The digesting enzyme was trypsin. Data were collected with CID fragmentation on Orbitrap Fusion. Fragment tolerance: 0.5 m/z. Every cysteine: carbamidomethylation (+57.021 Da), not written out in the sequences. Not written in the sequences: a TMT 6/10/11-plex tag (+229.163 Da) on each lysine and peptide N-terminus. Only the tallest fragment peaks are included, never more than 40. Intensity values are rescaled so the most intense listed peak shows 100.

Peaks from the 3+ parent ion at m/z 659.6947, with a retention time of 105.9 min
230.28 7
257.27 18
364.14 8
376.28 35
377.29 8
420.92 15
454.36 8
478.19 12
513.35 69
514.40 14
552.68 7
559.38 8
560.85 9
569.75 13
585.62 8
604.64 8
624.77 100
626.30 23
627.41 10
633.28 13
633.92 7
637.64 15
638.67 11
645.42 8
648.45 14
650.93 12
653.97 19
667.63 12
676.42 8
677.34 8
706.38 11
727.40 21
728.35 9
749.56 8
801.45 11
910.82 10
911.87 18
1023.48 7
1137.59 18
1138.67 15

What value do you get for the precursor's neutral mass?
The m/z less the proton mass (1.00728), all multiplied by 3, is 1976.062 Da.

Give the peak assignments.
y_1 +K at 376.28, y_2 +H at 513.35, y_2 2+ at 257.27, y_4 +TI at 727.40, y_4 2+ at 364.14, y_5 2+ +L at 420.92, y_6 2+ +D at 478.19, b_3 +DIT at 559.38, b_4 +F at 706.38, b_6 2+ +NS at 454.36, b_8 +DD at 1137.59, b_8 2+ at 569.75, b_10 2+ +LT at 676.42, b_12 2+ +IH at 801.45, y_3 or b_9 2+ at 626.30, precursor-H2O 3+ at 653.97, y_1 13C at 377.29, y_2 13C at 514.40, y_4 13C at 728.35, b_8 13C at 1138.67

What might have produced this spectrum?
#1 DITFNSDDLTIHK (confidence 0.99)

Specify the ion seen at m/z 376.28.
Identity of m/z 376.28: y_1 - the last residue (K), charge 1+.

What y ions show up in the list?
y1, y2, y4, y5 and y6.

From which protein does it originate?
Aminopeptidase M1-D (PAPYR_6207, A0ABQ8UFP6), residues 108 to 120.